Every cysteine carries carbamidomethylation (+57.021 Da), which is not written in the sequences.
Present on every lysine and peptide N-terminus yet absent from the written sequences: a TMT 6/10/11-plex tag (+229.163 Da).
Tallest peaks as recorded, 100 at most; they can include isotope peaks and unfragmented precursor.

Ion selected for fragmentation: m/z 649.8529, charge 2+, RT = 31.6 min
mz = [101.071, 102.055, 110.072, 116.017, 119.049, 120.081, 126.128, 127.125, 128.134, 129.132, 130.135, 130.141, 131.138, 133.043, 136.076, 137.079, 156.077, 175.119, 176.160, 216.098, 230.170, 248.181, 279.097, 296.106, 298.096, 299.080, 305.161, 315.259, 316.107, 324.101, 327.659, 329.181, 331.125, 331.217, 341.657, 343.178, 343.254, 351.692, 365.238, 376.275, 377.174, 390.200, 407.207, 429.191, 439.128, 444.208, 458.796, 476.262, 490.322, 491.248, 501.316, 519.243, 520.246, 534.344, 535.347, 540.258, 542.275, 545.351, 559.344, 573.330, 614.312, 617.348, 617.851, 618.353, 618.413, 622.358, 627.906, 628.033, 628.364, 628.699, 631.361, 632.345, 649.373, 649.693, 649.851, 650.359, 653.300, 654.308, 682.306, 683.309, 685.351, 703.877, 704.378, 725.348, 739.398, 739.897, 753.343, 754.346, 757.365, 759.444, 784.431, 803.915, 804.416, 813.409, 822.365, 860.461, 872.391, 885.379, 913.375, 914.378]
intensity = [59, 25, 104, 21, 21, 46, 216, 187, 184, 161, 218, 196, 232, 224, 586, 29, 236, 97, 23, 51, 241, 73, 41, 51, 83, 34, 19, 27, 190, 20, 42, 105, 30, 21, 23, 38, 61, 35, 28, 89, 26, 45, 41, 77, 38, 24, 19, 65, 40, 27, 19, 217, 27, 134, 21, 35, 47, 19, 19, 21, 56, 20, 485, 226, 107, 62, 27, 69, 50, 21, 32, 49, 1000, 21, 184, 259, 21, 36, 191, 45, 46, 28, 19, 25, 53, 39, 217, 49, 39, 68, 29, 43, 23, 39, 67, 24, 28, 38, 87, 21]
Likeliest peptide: TTLVDAM(+15.99)FR
Match probability: 90%
Modifications: oxidation on M7
Calculated monoisotopic mass: 1297.6903 Da
Share of listed intensity explained: 32%
Bond coverage: 4 of 8
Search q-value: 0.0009
Taxon: Oceanidesulfovibrio marinus
Precursor neutral mass: 1297.691 Da
Annotation: 175.119 y1 +R | 540.258 y4 +AM(+15.99)F | 331.217 b1 +T | 545.351 b3 +TL | 759.444 b5 +VD | 305.161 y2-NH3 | 476.262 y4-CH4SO | 617.851 p-CH4SO²⁺ | 649.851 p²⁺ | 120.081 imm F | 230.170 whole tag | 126.128 tag reporter | 127.125 tag reporter | 128.134 tag reporter | 129.132 tag reporter | 130.135 tag reporter | 130.141 tag reporter | 131.138 tag reporter | 618.353 p-CH4SO²⁺ M+1

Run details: The specimen is from Oceanidesulfovibrio marinus. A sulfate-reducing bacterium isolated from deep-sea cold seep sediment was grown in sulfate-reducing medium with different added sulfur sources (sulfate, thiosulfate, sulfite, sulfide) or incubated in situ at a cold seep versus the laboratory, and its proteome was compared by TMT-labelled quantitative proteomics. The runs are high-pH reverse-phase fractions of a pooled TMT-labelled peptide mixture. Sample conditions: run type: fraction series; strain: CS1; material: cells. Proteins were subjected to digestion with trypsin. Note that the data were acquired on Q Exactive Plus with HCD fragmentation.